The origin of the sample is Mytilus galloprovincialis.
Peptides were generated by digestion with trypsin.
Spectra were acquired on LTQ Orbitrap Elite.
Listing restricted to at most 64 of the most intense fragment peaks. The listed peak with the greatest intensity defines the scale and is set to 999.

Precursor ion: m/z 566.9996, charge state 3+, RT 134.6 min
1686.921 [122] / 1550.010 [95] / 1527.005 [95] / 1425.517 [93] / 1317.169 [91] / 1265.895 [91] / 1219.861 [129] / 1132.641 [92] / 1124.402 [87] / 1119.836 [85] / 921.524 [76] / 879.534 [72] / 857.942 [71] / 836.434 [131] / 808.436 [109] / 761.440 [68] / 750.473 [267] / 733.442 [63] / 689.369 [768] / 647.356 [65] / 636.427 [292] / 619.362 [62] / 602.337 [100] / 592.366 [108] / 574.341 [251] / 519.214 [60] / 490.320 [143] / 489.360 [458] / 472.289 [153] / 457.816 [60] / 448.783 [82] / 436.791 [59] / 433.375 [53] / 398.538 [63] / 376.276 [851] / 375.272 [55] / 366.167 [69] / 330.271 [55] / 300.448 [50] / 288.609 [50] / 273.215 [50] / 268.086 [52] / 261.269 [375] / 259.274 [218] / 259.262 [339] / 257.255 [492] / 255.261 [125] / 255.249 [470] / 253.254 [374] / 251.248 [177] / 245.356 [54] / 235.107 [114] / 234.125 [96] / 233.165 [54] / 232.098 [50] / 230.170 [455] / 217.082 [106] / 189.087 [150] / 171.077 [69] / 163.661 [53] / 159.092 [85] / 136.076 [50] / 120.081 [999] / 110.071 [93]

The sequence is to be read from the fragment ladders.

The precursor ion at m/z 566.9996 carries charge 3+, so its neutral mass is 1697.977 Da.

y ladder (C-terminus first), start = water + proton (19.018):
y1 376.276: +357.258 = K(+229.16)
y2 489.360: +113.084 = L/I
y3 636.427: +147.067 = F
y4 750.473: +114.046 = N
Spacing between the final y ion and MH+: 948.51 = a gap (residues unknown)

With a proton (1.007) as the starting point, the b ladder from the N-terminus reads:
b2 217.082: +216.075 = a gap consistent with D + T, or E + S
b3 574.341: +357.259 = K(+229.16)
b4 689.369: +115.028 = D
b5 836.434: +147.065 = F

Joining the ladders at b 836.434 and y 750.473: 113.08 = L/I

Combined: [216.075]K(+229.16)DFLNFLK(+229.16). These steps give only the mass of each gap. Leu and Ile weigh the same, so both are written L.

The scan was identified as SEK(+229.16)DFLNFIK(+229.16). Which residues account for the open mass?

SE weighs 216.075, for the gap of 216.075.
The peptide's calculated mass is 1697.976 Da.

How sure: 0.99
Fragment ions: y1 376.276; y2 489.360; y3 636.427; y4 750.473; b2 217.082; b3 574.341; b4 689.369; b5 836.434; y4-NH3 733.442; a2 189.087; a5 808.436; EK(+229.16)D internal 602.337; Imm-F 120.081; tag ion 230.170